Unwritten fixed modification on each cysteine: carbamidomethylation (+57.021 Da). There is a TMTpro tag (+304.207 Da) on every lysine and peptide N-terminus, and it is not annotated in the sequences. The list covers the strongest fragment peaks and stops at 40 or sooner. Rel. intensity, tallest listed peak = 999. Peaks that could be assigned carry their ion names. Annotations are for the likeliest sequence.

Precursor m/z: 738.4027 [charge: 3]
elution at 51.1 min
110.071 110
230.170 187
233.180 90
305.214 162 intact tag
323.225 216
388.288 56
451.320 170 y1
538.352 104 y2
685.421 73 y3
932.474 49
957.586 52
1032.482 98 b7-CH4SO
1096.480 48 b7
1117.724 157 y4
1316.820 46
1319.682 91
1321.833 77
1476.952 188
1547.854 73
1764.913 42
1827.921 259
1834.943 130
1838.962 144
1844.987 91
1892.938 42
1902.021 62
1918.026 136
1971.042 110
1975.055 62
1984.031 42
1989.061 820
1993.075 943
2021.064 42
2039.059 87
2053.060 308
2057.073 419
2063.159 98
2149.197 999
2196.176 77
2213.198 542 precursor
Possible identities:
1. PSSM(ox)EEDKFSK: 80%

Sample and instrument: The sample originates from Rattus norvegicus. Conditions of this sample: material: hippocampus; time: young adult (8 weeks old at start); tmt mix: ethanol gavage and water gavage rats; fraction: 2. Proteolysis: trypsin. The peptides were measured on Q Exactive HF.